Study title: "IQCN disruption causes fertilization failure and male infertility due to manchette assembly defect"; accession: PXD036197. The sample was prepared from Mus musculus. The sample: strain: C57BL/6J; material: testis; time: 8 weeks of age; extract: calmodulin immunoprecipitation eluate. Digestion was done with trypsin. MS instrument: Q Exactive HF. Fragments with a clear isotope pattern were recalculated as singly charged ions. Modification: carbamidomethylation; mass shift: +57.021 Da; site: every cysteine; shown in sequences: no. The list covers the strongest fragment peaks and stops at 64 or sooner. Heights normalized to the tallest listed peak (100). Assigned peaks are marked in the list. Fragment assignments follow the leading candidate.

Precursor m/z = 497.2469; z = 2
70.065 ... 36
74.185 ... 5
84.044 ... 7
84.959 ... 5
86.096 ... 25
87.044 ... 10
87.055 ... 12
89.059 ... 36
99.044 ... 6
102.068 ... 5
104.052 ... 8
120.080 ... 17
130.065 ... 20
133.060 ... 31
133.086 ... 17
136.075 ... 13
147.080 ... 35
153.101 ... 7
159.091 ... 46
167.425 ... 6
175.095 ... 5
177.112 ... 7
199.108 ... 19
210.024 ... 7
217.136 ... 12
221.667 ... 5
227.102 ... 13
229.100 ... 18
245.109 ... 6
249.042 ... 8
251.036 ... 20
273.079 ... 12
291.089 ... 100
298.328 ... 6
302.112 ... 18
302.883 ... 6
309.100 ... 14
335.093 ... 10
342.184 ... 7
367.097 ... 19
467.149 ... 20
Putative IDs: no reliable match